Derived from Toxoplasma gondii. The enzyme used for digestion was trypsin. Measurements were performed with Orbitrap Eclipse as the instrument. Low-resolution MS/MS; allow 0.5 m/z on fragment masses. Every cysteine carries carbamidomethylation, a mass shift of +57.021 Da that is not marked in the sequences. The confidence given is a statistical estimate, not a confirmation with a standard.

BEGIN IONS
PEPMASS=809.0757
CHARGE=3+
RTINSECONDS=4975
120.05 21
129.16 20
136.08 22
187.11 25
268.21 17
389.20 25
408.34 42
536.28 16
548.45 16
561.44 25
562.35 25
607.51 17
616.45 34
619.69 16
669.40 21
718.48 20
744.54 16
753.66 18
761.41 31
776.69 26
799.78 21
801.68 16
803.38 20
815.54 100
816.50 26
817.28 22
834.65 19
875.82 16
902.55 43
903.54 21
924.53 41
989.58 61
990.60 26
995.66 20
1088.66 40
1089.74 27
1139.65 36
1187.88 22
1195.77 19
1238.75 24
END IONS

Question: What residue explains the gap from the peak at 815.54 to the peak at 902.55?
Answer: Peak-to-peak difference 87.01; matches serine (S), residue mass 87.03.

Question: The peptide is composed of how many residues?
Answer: Residue count: 23.

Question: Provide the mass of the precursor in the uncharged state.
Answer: The expression (m/z − 1.00728) × 3 evaluates to 2424.205 Da.

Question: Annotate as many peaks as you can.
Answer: 562.35 (y5), 718.48 (y7), 815.54 (y8), 408.34 (y8(2+)), 902.55 (y9), 989.58 (y10), 1088.66 (y11), 389.20 (b3), 536.28 (b4), 924.53 (b7), 995.66 (b8), 1238.75 (b11), 669.40 (b12(2+)), 129.16 (y1-18), 753.66 (b14-18(2+)), 1139.65 (b10 or y22(2+)), 803.38 (parent-18(3+)), 816.50 (y8 isotope), 903.54 (y9 isotope), 990.60 (y10 isotope), 1089.74 (y11 isotope)

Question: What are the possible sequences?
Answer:
* FLQFCEVASGVVVSSPGVSAEQK (99%)

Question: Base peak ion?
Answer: The ion y8 accounts for m/z 815.54: the last 8 residues (PGVSAEQK), charge 1+.

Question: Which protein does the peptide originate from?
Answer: Uncharacterized protein (TGME49_233890, S8GJS5), residues 169 to 191.

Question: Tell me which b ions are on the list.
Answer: b3, b4, b7, b8, b11 and b12.

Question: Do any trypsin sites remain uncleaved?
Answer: Zero missed sites.